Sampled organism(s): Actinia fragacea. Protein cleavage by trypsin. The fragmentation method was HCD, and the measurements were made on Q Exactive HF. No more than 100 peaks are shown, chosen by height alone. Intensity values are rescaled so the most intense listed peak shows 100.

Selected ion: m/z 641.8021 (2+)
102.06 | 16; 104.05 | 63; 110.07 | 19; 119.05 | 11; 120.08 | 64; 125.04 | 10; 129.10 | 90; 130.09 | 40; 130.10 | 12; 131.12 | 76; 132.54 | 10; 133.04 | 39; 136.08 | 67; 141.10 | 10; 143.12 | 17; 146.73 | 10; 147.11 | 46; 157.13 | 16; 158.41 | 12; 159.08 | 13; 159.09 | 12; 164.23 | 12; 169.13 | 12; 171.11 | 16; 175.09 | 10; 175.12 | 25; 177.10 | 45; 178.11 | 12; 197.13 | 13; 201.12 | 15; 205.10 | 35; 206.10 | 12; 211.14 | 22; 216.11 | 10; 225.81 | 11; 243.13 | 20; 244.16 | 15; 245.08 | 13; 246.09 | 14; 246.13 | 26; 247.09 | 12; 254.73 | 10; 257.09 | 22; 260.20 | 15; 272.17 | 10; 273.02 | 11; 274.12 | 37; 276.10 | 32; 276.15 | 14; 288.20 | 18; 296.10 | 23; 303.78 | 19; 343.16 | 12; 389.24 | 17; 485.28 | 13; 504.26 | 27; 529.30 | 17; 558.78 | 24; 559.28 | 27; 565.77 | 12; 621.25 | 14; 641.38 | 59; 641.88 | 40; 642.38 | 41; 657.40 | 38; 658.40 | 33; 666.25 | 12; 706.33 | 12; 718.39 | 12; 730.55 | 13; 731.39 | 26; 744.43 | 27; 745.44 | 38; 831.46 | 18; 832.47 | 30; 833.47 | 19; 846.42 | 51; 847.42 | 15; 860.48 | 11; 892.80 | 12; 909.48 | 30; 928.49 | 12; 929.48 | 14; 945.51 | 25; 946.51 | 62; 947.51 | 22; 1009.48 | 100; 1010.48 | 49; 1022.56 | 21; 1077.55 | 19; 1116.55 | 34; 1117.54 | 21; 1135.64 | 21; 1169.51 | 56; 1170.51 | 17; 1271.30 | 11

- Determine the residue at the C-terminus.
  K (lysine).

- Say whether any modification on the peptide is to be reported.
  Affirmative: carbamidomethylation on C2.

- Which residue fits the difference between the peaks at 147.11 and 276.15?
  With a residue mass of 129.04, glutamate (E) matches the gap of 129.04.

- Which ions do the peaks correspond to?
  102.06 Imm-E, 129.10 y1-H2O, 130.09 y1-NH3, 130.10 y1-H2O+i, 133.04 Imm-C(cam), 136.08 Imm-Y, 147.11 y1, 246.13 a2, 274.12 b2, 276.15 y2, 343.16 DNI internal, 389.24 y3, 504.26 y4, 666.25 b5, 731.39 y6, 846.42 y7, 847.42 y7+i, 1009.48 y8, 1010.48 y8+i, 1169.51 y9, 1170.51 y9+i

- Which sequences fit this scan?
  IC[Carbamidomethyl]YDNIDLEK 0.99

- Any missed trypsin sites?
  No site was missed.

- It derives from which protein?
  Metalloendopeptidase (LOC116292807, A0A6P8HTK3, Actinia tenebrosa), residues 164 to 173.